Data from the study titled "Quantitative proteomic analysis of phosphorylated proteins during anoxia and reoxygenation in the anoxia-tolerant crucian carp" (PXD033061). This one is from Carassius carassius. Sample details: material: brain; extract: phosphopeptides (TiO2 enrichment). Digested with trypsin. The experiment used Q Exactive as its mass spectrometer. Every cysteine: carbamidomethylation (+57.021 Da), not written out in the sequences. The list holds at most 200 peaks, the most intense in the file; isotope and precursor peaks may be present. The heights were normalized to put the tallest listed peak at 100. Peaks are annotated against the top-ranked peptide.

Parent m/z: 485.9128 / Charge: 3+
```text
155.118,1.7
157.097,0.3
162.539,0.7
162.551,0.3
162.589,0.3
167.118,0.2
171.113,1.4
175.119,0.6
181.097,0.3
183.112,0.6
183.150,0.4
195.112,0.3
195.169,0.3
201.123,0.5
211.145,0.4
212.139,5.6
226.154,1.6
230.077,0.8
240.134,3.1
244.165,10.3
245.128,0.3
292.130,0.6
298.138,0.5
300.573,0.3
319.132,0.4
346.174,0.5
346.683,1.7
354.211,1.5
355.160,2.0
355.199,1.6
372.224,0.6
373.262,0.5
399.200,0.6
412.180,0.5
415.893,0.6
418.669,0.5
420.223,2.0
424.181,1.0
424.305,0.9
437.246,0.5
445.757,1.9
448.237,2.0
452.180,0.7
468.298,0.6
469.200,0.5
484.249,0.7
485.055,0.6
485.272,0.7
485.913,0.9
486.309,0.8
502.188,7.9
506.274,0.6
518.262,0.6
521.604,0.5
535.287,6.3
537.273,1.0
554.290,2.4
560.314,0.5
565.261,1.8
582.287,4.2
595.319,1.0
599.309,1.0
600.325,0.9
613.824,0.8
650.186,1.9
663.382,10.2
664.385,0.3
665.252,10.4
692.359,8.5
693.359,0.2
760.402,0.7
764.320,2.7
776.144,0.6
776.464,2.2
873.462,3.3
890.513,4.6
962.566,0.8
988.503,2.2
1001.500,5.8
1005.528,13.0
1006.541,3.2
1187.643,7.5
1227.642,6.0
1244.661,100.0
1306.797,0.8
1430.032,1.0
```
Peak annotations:
1244.661 → y11-H3PO4+
1005.528 → y8+
244.165 → y2+
663.382 → y5+
1187.643 → y10-H3PO4+
535.287 → y4+
890.513 → y7+
582.287 → b6-H3PO4+
1006.541 → y8+ iso1
240.134 → b3-H3PO4+
988.503 → y8-NH3+
776.464 → y6+
420.223 → int. KYQ
445.757 → y7++
226.154 → y2-H2O+
355.199 → y3-NH3+
354.211 → y3-H2O+
171.113 → b2+
485.913 → precursor+++
230.077 → int. DN
292.130 → int. YQ
518.262 → y4-NH3+
372.224 → y3+
437.246 → y7-NH3++
664.385 → y5+ iso1
Peptide: IGS[+79.9663]IDNIKYQPK (confidence 99%)
Mods: phosphorylation on S3
Precursor mass error: -0.3 ppm
Explained intensity: 67%
Protein match: Microtubule-associated protein (LOC113108378, A0A6P6Q501)
Protein positions: 1564-1575
Observed mass: 1454.717 Da
Residues the ladder does not order: I1-G2, S3-I4, P11-K12